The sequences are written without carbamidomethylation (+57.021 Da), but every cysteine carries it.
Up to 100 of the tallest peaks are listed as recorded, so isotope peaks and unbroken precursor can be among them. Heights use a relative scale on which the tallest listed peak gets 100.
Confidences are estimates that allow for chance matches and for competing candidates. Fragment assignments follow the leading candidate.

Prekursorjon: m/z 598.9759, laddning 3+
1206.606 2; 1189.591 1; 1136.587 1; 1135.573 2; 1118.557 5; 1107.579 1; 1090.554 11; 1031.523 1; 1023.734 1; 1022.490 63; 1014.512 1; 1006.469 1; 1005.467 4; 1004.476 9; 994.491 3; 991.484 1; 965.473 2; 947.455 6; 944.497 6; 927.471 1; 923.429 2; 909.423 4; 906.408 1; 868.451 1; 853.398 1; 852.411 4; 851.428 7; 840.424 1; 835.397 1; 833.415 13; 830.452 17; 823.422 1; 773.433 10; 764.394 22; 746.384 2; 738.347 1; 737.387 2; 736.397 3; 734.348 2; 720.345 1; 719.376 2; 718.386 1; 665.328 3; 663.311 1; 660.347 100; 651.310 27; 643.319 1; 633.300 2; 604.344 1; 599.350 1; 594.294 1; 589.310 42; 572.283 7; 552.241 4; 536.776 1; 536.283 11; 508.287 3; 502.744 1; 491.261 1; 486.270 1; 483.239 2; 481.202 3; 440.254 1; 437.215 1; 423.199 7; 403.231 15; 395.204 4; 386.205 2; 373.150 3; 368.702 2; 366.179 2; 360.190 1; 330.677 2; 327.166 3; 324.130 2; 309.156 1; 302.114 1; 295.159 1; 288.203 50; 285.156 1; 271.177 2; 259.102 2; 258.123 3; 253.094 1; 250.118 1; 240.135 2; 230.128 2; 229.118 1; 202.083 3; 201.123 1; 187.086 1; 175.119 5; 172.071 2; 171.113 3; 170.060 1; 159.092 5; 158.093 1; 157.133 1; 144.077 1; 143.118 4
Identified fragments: 175.119 is y(1), 288.203 is y(2), 403.231 is y(3), 589.310 is y(4), 295.159 is y(4)++, 660.347 is y(5), 330.677 is y(5)++, 773.433 is y(6), 830.452 is y(7), 944.497 is y(8), 1031.523 is y(9), 171.113 is b(2), 423.199 is b(4), 536.283 is b(5), 651.310 is b(6), 764.394 is b(7), 851.428 is b(8), 965.473 is b(9), 483.239 is b(9)++, 1022.490 is b(10), 1135.573 is b(11), 1206.606 is b(12), 158.093 is y(1)-NH3, 271.177 is y(2)-NH3, 386.205 is y(3)-NH3, 572.283 is y(4)-NH3, 643.319 is y(5)-NH3, 927.471 is y(8)-NH3, 633.300 is b(6)-H2O, 746.384 is b(7)-H2O, 833.415 is b(8)-H2O, 947.455 is b(9)-H2O, 1004.476 is b(10)-H2O, 1005.467 is b(10)-NH3, 502.744 is b(10)-H2O++, 1118.557 is b(11)-NH3, 1189.591 is b(12)-NH3, 143.118 is a(2), 395.204 is a(4), 508.287 is a(5), 736.397 is a(7), 994.491 is a(10), 1107.579 is a(11), 144.077 is internal-NG-CO, 172.071 is internal-NG, 201.123 is internal-IS, 202.083 is internal-SN, 229.118 is internal-ID, 230.128 is internal-AW-CO, 253.094 is internal-DH, 258.123 is internal-AW, 259.102 is internal-SNG, 285.156 is internal-NGL, 302.114 is internal-WD, 324.130 is internal-ADH, 366.179 is internal-DHI, 373.150 is internal-AWD, 437.215 is internal-ADHI, 481.202 is internal-DHID, 159.092 is immonium W, 1006.469 is b(10)-NH3 M+1
Suggested sequence: VADHIDISNGLAWDLR
How sure: firm
Molecular formula: C79H123N23O25 | Mass error: -0.1 ppm | Matched intensity: 89% | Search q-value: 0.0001 | Organism: Trichoplusia ni | Measured neutral mass: 1793.906 Da

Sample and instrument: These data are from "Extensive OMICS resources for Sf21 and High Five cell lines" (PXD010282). Species in the dataset: Spodoptera frugiperda and Trichoplusia ni. Conditions of this sample: strain: High Five; material: cells; extract: tryptic peptides, high pH reversed-phase prefractionated; method: MaxQuant Andromeda peak list, HCD FTMS. The peptides result from digestion with trypsin. Charge deconvolution was applied to those fragments whose charge was readable.